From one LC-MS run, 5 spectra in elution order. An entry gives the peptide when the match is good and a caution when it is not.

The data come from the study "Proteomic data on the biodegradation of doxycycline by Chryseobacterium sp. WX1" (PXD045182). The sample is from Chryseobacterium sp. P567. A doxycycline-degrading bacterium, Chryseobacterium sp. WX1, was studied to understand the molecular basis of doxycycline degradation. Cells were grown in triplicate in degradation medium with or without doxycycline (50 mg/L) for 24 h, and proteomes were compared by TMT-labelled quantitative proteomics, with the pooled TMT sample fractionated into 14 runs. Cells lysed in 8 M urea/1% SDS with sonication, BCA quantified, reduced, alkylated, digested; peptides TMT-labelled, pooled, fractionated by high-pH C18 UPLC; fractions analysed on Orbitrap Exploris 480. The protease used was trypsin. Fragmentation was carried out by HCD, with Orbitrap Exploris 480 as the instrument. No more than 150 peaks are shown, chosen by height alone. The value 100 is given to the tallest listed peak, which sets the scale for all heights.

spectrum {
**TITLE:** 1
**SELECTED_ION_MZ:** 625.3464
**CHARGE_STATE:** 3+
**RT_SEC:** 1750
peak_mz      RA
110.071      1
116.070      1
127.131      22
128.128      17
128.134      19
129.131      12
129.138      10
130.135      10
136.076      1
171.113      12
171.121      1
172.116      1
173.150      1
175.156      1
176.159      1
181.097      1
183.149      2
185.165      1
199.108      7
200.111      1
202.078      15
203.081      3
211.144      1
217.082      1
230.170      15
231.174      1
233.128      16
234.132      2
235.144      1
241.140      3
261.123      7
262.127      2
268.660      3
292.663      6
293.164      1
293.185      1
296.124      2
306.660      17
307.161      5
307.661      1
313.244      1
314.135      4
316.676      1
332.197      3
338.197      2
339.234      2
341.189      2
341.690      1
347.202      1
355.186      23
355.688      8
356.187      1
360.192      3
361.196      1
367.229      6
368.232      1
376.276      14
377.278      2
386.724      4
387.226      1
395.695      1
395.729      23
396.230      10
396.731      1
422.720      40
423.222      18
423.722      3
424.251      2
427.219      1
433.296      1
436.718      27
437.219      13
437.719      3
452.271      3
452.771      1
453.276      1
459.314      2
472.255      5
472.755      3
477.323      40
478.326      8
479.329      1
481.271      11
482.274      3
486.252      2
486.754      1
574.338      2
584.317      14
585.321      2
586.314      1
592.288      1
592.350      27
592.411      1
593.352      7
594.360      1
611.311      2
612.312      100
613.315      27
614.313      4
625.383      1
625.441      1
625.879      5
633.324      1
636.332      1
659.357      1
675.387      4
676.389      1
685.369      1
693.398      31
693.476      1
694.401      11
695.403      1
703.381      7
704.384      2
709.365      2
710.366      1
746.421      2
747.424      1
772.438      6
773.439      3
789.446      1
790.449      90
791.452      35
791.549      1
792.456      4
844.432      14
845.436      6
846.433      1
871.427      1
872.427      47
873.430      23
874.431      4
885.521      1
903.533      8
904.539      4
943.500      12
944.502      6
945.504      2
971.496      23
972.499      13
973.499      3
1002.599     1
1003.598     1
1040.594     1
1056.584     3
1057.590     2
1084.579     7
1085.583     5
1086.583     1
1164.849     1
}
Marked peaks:
376.28	y1 +K(+229.16)
477.32	y2 +T
592.35	y3 +D
693.40	y4 +T
347.20	y4++
790.45	y5 +P
395.73	y5++
903.53	y6 +L
452.27	y6++
1002.60	y7 +V
367.23	b1 +(+229.16)-H
424.25	b2 +G
481.27	b3 +G
241.14	b3++
612.31	b4 +M
306.66	b4++
709.37	b5 +P
355.19	b5++
872.43	b6 +Y
436.72	b6++
971.50	b7 +V
486.25	b7++
1084.58	b8 +L
459.31	y2-H2O
574.34	y3-H2O
675.39	y4-H2O
338.20	y4-H2O++
772.44	y5-H2O
386.72	y5-H2O++
885.52	y6-H2O
339.23	a1
584.32	a4
844.43	a6
943.50	a7
1056.58	a8
171.11	internal PT-CO
181.10	internal PT-H2O
183.15	internal LP-CO
199.11	internal PT
211.14	internal LP
217.08	internal TD
233.13	internal PY-CO
261.12	internal PY
296.12	internal PTD-H2O
314.14	internal PTD
360.19	internal PYV
427.22	internal LPTD
110.07	imm. H
136.08	imm. Y
230.17	tag ion
127.13	tag reporter
128.13	tag reporter
128.13	tag reporter
129.13	tag reporter
129.14	tag reporter
130.14	tag reporter
172.12	internal PT-CO isotope
200.11	internal PT isotope
231.17	tag ion isotope
234.13	internal PY-CO isotope
262.13	internal PY isotope
307.16	b4++ isotope
307.66	b4++ 2nd isotope
355.69	b5++ isotope
356.19	b5++ 2nd isotope
361.20	internal PYV isotope
368.23	b1 isotope
377.28	y1 isotope
387.23	y5-H2O++ isotope
396.23	y5++ isotope
396.73	y5++ 2nd isotope
437.22	b6++ isotope
437.72	b6++ 2nd isotope
452.77	y6++ isotope
453.28	y6++ 2nd isotope
478.33	y2 isotope
479.33	y2 2nd isotope
482.27	b3 isotope
486.75	b7++ isotope
585.32	a4 isotope
593.35	y3 isotope
594.36	y3 2nd isotope
613.32	b4 isotope
614.31	b4 2nd isotope
676.39	y4-H2O isotope
694.40	y4 isotope
695.40	y4 2nd isotope
710.37	b5 isotope
773.44	y5-H2O isotope
791.45	y5 isotope
792.46	y5 2nd isotope
845.44	a6 isotope
846.43	a6 2nd isotope
873.43	b6 isotope
874.43	b6 2nd isotope
904.54	y6 isotope
944.50	a7 isotope
945.50	a7 2nd isotope
972.50	b7 isotope
973.50	b7 2nd isotope
1003.60	y7 isotope
1057.59	a8 isotope
1085.58	b8 isotope
1086.58	b8 2nd isotope
Sequence: (+229.16)-HGGMPYVLPTDTK(+229.16)
Certainty: 99%
Also possible: none close
Matched intensity: 87%
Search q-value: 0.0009

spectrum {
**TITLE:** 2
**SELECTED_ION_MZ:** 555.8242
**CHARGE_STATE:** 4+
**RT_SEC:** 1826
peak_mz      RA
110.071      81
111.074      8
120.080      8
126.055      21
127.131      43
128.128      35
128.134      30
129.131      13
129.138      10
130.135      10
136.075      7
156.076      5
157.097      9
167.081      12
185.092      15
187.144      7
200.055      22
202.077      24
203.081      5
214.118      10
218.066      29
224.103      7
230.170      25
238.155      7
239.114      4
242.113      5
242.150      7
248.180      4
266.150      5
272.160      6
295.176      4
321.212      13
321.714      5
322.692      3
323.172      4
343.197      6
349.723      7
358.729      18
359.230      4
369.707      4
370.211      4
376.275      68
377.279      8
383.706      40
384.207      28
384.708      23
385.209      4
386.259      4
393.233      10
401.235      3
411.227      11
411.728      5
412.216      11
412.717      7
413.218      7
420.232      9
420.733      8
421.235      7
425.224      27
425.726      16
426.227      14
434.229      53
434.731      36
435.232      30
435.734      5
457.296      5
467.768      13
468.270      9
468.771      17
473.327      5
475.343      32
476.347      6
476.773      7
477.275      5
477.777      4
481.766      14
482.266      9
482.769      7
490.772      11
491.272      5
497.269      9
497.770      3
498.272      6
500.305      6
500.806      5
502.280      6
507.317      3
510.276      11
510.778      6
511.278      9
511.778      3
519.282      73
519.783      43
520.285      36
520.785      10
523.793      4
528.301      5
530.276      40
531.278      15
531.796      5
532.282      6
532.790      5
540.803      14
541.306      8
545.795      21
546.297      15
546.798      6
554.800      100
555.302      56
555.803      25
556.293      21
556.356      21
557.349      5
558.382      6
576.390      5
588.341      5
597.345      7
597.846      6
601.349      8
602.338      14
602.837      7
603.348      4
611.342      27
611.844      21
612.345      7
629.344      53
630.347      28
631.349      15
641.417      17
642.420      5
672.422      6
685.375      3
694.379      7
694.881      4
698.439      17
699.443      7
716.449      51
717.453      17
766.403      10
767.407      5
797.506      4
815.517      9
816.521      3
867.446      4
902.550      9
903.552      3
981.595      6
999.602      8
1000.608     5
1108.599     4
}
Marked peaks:
376.28	y1 +K(+229.16)
475.34	y2 +V
576.39	y3 +T
716.45	y5 +GT(-18.01)
358.73	y5++
815.52	y6 +V
902.55	y7 +S
999.60	y8 +P
500.31	y8++
401.24	b2 +(+229.16)-GN
530.28	b3 +E
629.34	b4 +V
766.40	b5 +H
383.71	b5++
867.45	b6 +T
434.23	b6++
490.77	b7++ +I
519.28	b8++ +G
1108.60	b9 +A
611.34	b10++ +L
558.38	y3-H2O
641.42	y4-H2O
321.21	y4-H2O++
698.44	y5-H2O
349.72	y5-H2O++
797.51	y6-H2O
981.60	y8-H2O
425.22	b6-H2O++
481.77	b7-H2O++
510.28	b8-H2O++
545.80	b9-H2O++
602.34	b10-H2O++
694.38	b12-H2O++
502.28	a3
601.35	a4
157.10	internal VG
167.08	internal PS-H2O
185.09	internal PS
224.10	internal GT(-18.01)T-H2O
239.11	internal HT
242.11	internal GT(-18.01)T
242.15	internal IGA
272.16	internal TIG
343.20	internal TIGA
110.07	imm. H
230.17	tag ion
127.13	tag reporter
128.13	tag reporter
128.13	tag reporter
129.13	tag reporter
129.14	tag reporter
130.14	tag reporter
111.07	imm. H isotope
321.71	y4-H2O++ isotope
359.23	y5++ isotope
377.28	y1 isotope
384.21	b5++ isotope
384.71	b5++ 2nd isotope
385.21	b5++ 3rd isotope
425.73	b6-H2O++ isotope
426.23	b6-H2O++ 2nd isotope
434.73	b6++ isotope
435.23	b6++ 2nd isotope
435.73	b6++ 3rd isotope
476.35	y2 isotope
482.27	b7-H2O++ isotope
482.77	b7-H2O++ 2nd isotope
491.27	b7++ isotope
500.81	y8++ isotope
510.78	b8-H2O++ isotope
519.78	b8++ isotope
520.29	b8++ 2nd isotope
520.79	b8++ 3rd isotope
531.28	b3 isotope
532.28	b3 2nd isotope
546.30	b9-H2O++ isotope
546.80	b9-H2O++ 2nd isotope
602.84	b10-H2O++ isotope
611.84	b10++ isotope
612.35	b10++ 2nd isotope
630.35	b4 isotope
631.35	b4 2nd isotope
642.42	y4-H2O isotope
694.88	b12-H2O++ isotope
699.44	y5-H2O isotope
717.45	y5 isotope
767.41	b5 isotope
816.52	y6 isotope
903.55	y7 isotope
1000.61	y8 isotope
Sequence: (+229.16)-GNEVHTIGALPSVGT(-18.01)TVK(+229.16)
Certainty: 75%
Also possible: (+229.16)-GNEVHTIGALPSVGTT(-18.01)VK(+229.16) (confidence 15%)

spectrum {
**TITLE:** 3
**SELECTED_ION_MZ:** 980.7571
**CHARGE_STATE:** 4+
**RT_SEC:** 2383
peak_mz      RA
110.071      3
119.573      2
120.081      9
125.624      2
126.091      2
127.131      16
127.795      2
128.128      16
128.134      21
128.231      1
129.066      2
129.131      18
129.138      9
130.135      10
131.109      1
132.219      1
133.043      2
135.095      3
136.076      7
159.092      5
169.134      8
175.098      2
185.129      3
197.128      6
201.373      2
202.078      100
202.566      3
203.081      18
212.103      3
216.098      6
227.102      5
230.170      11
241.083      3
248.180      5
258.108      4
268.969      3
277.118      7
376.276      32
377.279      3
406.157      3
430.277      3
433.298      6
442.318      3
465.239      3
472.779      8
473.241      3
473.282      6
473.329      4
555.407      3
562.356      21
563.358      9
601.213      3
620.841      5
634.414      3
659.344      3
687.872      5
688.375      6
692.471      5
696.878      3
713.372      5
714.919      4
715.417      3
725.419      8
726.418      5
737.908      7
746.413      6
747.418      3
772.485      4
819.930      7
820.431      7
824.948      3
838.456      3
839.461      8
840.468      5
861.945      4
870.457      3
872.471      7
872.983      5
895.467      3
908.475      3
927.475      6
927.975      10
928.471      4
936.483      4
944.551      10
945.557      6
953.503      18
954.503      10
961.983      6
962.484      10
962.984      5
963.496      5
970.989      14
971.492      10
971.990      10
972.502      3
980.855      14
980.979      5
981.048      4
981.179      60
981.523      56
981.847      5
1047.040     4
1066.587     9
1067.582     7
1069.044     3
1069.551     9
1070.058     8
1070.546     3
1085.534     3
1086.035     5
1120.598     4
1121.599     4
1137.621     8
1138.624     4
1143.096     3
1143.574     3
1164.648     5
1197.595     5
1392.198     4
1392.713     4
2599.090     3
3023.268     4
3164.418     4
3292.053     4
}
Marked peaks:
376.28	y1 +K(+229.16)
562.36	y2 +W
725.42	y3 +Y
839.46	y4 +N
953.50	y5 +N
1066.59	y6 +L
1137.62	y7 +A
442.32	b2 +(+229.16)-LV
555.41	b3 +I
692.47	b4 +H
944.55	b6 +HD
472.78	b6++
696.88	b10++
746.41	b11++ +V
936.48	y5-NH3
1120.60	y7-NH3
687.87	b10-H2O++
1197.60	b19-H2O++
110.07	imm. H
120.08	imm. F
136.08	imm. Y
159.09	imm. W
230.17	tag ion
127.13	tag reporter
128.13	tag reporter
128.13	tag reporter
129.13	tag reporter
129.14	tag reporter
130.14	tag reporter
377.28	y1 isotope
473.28	b6++ isotope
563.36	y2 isotope
688.38	b10-H2O++ isotope
726.42	y3 isotope
840.47	y4 isotope
945.56	b6 isotope
954.50	y5 isotope
1067.58	y6 isotope
1121.60	y7-NH3 isotope
1138.62	y7 isotope
Sequence: (+229.16)-LVIHHDPSYTVMTN(+0.98)SPIFEEQLALNNYWK(+229.16) at M+1
Certainty: 55%
Also possible: (+229.16)-LVIHHDPSYTVMTN(+0.98)SPIFEEQ(+0.98)LALNNYWK(+229.16) (confidence 20%); (+229.16)-LVIHHDPSYTVMTNSPIFEEQ(+0.98)LALNNYWK(+229.16) at M+1 (confidence 10%); something else (confidence 15%)

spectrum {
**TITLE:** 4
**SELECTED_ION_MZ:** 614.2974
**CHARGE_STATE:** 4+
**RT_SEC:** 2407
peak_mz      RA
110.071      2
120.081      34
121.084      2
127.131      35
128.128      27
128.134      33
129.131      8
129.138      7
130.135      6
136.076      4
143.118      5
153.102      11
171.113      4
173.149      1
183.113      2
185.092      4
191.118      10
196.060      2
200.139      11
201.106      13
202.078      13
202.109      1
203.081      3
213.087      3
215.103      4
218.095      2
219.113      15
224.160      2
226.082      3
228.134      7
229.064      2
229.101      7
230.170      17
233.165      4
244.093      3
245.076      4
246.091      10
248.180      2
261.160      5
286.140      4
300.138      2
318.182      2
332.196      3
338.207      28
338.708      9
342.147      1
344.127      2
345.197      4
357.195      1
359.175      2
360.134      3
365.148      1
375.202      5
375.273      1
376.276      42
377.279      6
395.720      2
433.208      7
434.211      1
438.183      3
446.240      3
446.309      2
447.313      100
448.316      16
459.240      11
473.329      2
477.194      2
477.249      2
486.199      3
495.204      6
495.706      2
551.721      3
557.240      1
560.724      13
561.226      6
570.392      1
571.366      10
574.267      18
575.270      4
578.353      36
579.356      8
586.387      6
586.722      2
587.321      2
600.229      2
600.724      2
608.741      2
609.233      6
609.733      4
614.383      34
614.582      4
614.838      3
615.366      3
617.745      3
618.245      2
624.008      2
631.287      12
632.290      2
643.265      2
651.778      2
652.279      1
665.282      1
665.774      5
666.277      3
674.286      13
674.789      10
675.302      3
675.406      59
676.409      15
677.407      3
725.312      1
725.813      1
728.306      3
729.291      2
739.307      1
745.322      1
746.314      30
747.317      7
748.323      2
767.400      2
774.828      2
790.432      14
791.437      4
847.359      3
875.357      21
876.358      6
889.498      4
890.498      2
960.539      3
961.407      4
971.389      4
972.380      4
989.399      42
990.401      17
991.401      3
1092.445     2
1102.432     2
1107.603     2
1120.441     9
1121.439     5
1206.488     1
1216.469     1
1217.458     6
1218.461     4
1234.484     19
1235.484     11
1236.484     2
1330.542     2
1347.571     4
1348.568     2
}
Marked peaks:
376.28	y1 +K(+229.16)
447.31	y2 +A
224.16	y2++
578.35	y3 +M
675.41	y4 +P
338.21	y4++
790.43	y5 +D
395.72	y5++
889.50	y6 +V
960.54	y7 +A
1107.60	y8 +F
345.20	b1 +(+229.16)-D
459.24	b2 +N
574.27	b3 +N(+0.98)
631.29	b4 +G
746.31	b5 +D
875.36	b6 +E
989.40	b7 +N
1120.44	b8 +M
1234.48	b9 +N
1347.57	b10 +I
557.24	b3-NH3
728.31	b5-H2O
729.29	b5-NH3
971.39	b7-H2O
972.38	b7-NH3
1102.43	b8-H2O
1216.47	b9-H2O
1217.46	b9-NH3
1330.54	b10-NH3
847.36	a6
961.41	a7
1092.45	a8
1206.49	a9
143.12	internal AV-CO
171.11	internal AV
185.09	internal DP-CO
191.12	internal FA-CO
200.14	internal NI-CO
201.11	internal PM-CO
213.09	internal DP
215.10	internal VD
218.10	internal NM-CO
219.11	internal FA
226.08	internal EN-H2O
228.13	internal NI
229.10	internal PM
233.17	internal IF-CO
244.09	internal EN
245.08	internal DE
246.09	internal NM
261.16	internal IF
286.14	internal AVD
300.14	internal PMA
318.18	internal FAV
332.20	internal IFA
344.13	internal DPM
359.18	internal MNI
360.13	internal NMN
375.20	internal NIF
433.21	internal FAVD
446.24	internal NIFA
120.08	imm. F
230.17	tag ion
127.13	tag reporter
128.13	tag reporter
128.13	tag reporter
129.13	tag reporter
129.14	tag reporter
130.14	tag reporter
121.08	imm. F isotope
202.11	internal PM-CO isotope
338.71	y4++ isotope
377.28	y1 isotope
434.21	internal FAVD isotope
448.32	y2 isotope
575.27	b3 isotope
579.36	y3 isotope
632.29	b4 isotope
676.41	y4 isotope
677.41	y4 2nd isotope
747.32	b5 isotope
748.32	b5 2nd isotope
791.44	y5 isotope
876.36	b6 isotope
890.50	y6 isotope
990.40	b7 isotope
991.40	b7 2nd isotope
1121.44	b8 isotope
1218.46	b9-NH3 isotope
1235.48	b9 isotope
1236.48	b9 2nd isotope
1348.57	b10 isotope
Sequence: (+229.16)-DNN(+0.98)GDENMNIFAVDPMAK(+229.16)
Certainty: 98%
Also possible: none close
Matched intensity: 80%
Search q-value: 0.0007

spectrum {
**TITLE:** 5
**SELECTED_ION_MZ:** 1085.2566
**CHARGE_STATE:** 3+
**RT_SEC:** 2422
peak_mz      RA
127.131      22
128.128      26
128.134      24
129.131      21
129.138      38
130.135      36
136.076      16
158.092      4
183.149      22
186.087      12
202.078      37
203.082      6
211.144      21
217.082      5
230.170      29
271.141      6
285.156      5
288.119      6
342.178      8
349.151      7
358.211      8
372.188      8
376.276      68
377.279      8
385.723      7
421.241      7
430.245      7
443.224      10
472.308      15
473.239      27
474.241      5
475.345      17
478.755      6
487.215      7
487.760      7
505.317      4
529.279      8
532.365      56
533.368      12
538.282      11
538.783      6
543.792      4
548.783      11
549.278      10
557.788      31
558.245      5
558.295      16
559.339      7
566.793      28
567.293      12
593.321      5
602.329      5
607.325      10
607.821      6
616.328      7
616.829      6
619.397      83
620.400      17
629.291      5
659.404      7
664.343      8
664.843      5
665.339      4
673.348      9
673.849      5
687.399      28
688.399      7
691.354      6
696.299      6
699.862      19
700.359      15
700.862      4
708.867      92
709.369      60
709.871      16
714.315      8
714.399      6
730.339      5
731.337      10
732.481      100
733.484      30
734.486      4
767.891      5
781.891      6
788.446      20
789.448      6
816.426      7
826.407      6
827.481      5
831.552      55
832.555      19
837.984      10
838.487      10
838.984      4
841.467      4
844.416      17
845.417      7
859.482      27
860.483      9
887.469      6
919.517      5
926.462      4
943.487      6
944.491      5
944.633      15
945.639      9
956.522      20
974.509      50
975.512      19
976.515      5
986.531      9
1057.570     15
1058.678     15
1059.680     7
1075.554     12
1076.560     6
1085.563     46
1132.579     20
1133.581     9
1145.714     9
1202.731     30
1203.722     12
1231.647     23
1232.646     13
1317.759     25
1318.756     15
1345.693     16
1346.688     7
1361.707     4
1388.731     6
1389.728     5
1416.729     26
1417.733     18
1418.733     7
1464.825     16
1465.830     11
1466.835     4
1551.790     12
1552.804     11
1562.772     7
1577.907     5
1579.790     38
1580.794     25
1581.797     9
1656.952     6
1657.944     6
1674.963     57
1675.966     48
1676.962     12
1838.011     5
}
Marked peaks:
376.28	y1 +K(+229.16)
475.35	y2 +V
532.37	y3 +G
619.40	y4 +S
732.48	y5 +L
831.55	y6 +V
944.63	y7 +L
1058.68	y8 +N
1145.71	y9 +S
1202.73	y10 +G
1317.76	y11 +D
1464.83	y12 +F
1577.91	y13 +L
1674.96	y14 +P
837.98	y14++
1838.01	y15 +Y
919.52	y15++
472.31	b2 +K(+229.16)N
559.34	b3 +S
687.40	b5 +GA
788.45	b6 +T
859.48	b7 +A
430.25	b7++
974.51	b8 +D
487.76	b8++
1075.55	b9 +T
538.28	b9++
1132.58	b10 +G
566.79	b10++
1231.65	b11 +V
616.33	b11++
1345.69	b12 +N
673.35	b12++
1416.73	b13 +A
708.87	b13++
1579.79	b14 +Y
1361.71	b25++
1656.95	y14-H2O
385.72	b6-H2O++
841.47	b7-H2O
421.24	b7-H2O++
478.76	b8-H2O++
529.28	b9-H2O++
557.79	b10-H2O++
607.33	b11-H2O++
664.34	b12-H2O++
699.86	b13-H2O++
1562.77	b14-NH3
781.89	b14-NH3++
659.40	a5
1388.73	a13
1551.79	a14
158.09	internal NA-CO
183.15	internal PL-CO
186.09	internal NA
211.14	internal PL
217.08	internal DT
271.14	internal GVN
285.16	internal VNA
288.12	internal TAD
342.18	internal GVNA
349.15	internal NAY
358.21	internal PLF
372.19	internal TGVN
473.24	internal PLFD
136.08	imm. Y
230.17	tag ion
127.13	tag reporter
128.13	tag reporter
128.13	tag reporter
129.13	tag reporter
129.14	tag reporter
130.14	tag reporter
377.28	y1 isotope
474.24	internal PLFD isotope
533.37	y3 isotope
538.78	b9++ isotope
558.30	b10-H2O++ isotope
567.29	b10++ isotope
607.82	b11-H2O++ isotope
616.83	b11++ isotope
620.40	y4 isotope
664.84	b12-H2O++ isotope
665.34	b12-H2O++ 2nd isotope
673.85	b12++ isotope
688.40	b5 isotope
700.36	b13-H2O++ isotope
700.86	b13-H2O++ 2nd isotope
709.37	b13++ isotope
709.87	b13++ 2nd isotope
733.48	y5 isotope
734.49	y5 2nd isotope
789.45	b6 isotope
832.56	y6 isotope
838.49	y14++ isotope
838.98	y14++ 2nd isotope
860.48	b7 isotope
945.64	y7 isotope
975.51	b8 isotope
976.52	b8 2nd isotope
1059.68	y8 isotope
1076.56	b9 isotope
1133.58	b10 isotope
1232.65	b11 isotope
1318.76	y11 isotope
1346.69	b12 isotope
1389.73	a13 isotope
1417.73	b13 isotope
1418.73	b13 2nd isotope
1465.83	y12 isotope
1466.84	y12 2nd isotope
1552.80	a14 isotope
1580.79	b14 isotope
1581.80	b14 2nd isotope
1657.94	y14-H2O isotope
1675.97	y14 isotope
1676.96	y14 2nd isotope
Sequence: K(+229.16)NSGATADTGVNAYPLFDGSNLVLSGVK(+229.16)
Certainty: 99%
Also possible: none close
Matched intensity: 86%
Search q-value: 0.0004